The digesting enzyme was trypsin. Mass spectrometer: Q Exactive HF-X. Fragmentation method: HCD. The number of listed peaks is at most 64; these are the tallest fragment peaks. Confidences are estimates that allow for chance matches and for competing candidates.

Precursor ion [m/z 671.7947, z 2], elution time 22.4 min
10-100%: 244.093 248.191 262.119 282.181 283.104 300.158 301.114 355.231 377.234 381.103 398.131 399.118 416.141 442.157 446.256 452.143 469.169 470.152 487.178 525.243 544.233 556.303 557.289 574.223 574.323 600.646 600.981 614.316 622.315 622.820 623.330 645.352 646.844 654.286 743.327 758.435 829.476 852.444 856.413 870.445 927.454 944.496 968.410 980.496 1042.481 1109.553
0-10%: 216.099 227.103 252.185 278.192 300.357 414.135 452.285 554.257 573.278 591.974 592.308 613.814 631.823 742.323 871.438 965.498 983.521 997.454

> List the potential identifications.
DGQDAIAQS[Phospho]PEK[Label:2H(4)]
Chance of being right: 99%
Could also be: none

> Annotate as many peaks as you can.
216.099 → int(QD-CO)
227.103 → int(PE)
244.093 → int(QD)
283.104 → b3-H2O
300.158 → int(DAI)
301.114 → b3
377.234 → y3
398.131 → b4-H2O
399.118 → b4-NH3
416.141 → b4
446.256 → y4-H3PO4
469.169 → b5-H2O
470.152 → b5-NH3
487.178 → b5
544.233 → y4
574.323 → y5-H3PO4
645.352 → y6-H3PO4
743.327 → y6
758.435 → y7-H3PO4
829.476 → y8-H3PO4
856.413 → y7
927.454 → y8
944.496 → y9-H3PO4
1042.481 → y9

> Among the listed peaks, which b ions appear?
b3, b4 and b5.